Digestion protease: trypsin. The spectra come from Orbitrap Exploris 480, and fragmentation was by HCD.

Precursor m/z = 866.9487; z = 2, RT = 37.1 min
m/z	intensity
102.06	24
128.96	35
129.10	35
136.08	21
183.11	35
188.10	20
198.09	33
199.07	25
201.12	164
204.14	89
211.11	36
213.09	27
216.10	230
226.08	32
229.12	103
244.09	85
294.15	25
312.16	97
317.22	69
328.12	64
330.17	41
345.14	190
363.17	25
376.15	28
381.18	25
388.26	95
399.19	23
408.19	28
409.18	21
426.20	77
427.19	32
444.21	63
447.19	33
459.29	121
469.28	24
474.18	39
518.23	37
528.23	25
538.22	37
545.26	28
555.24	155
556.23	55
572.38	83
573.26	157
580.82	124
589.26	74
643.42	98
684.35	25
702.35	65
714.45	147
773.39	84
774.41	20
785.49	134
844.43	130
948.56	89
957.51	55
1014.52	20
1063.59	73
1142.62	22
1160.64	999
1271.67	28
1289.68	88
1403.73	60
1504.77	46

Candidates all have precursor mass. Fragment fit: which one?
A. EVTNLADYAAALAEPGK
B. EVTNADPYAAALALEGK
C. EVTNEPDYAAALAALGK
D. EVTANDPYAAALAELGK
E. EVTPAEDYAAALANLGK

Pick C, EVTNEPDYAAALAALGK. Looking at matched b and y ions, we get 8 for A, 8 for B, 19 for C, 7 for D and 7 for E.

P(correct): 0.99
Fragment matches: a1 102.06; y1-H2O 129.10; Y immonium 136.08; int. TN-CO 188.10; int. TN-H2O 198.09; a2 201.12; y2 204.14; b2-H2O 211.11; int. PD 213.09; int. TN 216.10; int. NE-H2O 226.08; b2 229.12; int. NE 244.09; b3-H2O 312.16; y3 317.22; b3 330.17; int. TNE 345.14; int. PDY 376.15; y4 388.26; b4-H2O 426.20; b4-NH3 427.19; b4 444.21; int. PDYA 447.19; y5 459.29; int. PDYAA 518.23; a5 545.26; b5-H2O 555.24; y6 572.38; b5 573.26; y12(2+) 580.82; int. PDYAAA 589.26; y7 643.42; y8 714.45; y9 785.49; y10 948.56; y11 1063.59; y12-H2O 1142.62; y12 1160.64; y13-H2O 1271.67; y13 1289.68; y14 1403.73; y15 1504.77